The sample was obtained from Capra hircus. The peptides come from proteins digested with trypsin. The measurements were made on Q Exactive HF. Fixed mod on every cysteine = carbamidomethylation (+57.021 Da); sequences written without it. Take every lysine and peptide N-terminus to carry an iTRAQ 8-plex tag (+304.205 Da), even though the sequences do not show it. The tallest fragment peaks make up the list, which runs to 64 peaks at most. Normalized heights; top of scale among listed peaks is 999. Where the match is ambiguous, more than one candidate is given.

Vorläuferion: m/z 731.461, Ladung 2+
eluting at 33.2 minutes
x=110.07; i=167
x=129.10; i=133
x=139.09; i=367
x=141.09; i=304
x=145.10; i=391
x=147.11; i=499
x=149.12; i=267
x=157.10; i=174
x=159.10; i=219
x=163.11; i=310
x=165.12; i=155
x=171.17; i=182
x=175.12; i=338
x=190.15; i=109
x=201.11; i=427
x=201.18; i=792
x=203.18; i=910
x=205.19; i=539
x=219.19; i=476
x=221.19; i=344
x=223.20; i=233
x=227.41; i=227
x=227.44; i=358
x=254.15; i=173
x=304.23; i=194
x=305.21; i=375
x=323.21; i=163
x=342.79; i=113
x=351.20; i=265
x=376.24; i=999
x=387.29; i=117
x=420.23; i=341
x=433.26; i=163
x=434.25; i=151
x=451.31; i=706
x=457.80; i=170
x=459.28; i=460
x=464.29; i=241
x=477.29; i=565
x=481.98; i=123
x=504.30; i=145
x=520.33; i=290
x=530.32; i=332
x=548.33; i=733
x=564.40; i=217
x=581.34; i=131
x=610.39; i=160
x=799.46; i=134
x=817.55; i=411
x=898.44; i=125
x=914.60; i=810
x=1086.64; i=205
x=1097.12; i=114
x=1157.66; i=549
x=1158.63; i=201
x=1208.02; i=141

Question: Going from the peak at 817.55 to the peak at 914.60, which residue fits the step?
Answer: The interval measures 97.05 and matches proline (P), residue mass 97.05.

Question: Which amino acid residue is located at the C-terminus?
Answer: K, lysine.

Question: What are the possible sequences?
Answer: ATAPPGVLK (99%)

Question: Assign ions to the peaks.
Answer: y1 = 451.31; y2 = 564.40; y5 = 817.55; y6 = 914.60; y6++ = 457.80; b1 = 376.24; b2 = 477.29; b3 = 548.33; b6 = 799.46; b2-H2O = 459.28; b3-H2O = 530.32; a3 = 520.33; cleaved tag = 305.21